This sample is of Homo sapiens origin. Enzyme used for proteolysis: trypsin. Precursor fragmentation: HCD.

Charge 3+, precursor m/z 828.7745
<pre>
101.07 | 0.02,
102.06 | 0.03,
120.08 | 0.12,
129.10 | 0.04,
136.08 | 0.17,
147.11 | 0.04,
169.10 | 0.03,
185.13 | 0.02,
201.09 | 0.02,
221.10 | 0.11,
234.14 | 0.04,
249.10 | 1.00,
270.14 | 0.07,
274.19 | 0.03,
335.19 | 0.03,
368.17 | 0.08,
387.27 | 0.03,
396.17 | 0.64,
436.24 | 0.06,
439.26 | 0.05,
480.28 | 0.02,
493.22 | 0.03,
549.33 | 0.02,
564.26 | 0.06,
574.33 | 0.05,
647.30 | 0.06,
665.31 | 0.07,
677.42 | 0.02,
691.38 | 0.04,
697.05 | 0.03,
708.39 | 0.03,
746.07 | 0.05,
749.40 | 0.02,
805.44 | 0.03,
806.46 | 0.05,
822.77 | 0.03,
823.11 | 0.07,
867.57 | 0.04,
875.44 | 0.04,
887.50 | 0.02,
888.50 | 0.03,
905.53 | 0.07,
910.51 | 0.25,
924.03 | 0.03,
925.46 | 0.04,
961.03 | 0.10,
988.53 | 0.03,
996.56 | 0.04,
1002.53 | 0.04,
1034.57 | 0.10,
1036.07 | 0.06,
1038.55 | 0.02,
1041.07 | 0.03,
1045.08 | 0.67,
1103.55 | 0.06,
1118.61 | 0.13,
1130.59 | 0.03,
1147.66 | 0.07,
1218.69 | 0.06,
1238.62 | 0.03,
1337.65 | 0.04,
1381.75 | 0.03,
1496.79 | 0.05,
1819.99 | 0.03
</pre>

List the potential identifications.
[-17.0265]-QHFPATPLLDYALEVEKITTSK (99%)

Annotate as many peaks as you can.
imm Q: 101.07
imm E: 102.06
imm F: 120.08
y1-H2O+: 129.10
imm Y: 136.08
y1+: 147.11
int. PA: 169.10
int. AL: 185.13
a2+: 221.10
y2+: 234.14
b2+: 249.10
int. PAT: 270.14
y3+: 335.19
a3+: 368.17
b3+: 396.17
y4+: 436.24
int. PLLD: 439.26
int. PATPL: 480.28
b4+: 493.22
y5+: 549.33
b5+: 564.26
y10++: 574.33
b6-H2O+: 647.30
b6+: 665.31
y6+: 677.42
y12++: 691.38
y19+++: 697.05
y20+++: 746.07
y14++: 805.44
y7+: 806.46
p-H2O+++: 822.77
p-NH3+++: 823.11
b8+: 875.44
y8-NH3+: 888.50
y8+: 905.53
y16++: 910.51
y17++: 961.03
b9+: 988.53
y18++: 996.56
y9+: 1034.57
y19-H2O++: 1036.07
y19++: 1045.08
b10+: 1103.55
y20++: 1118.61
y10+: 1147.66
y11+: 1218.69
b12+: 1337.65
y12+: 1381.75
y13+: 1496.79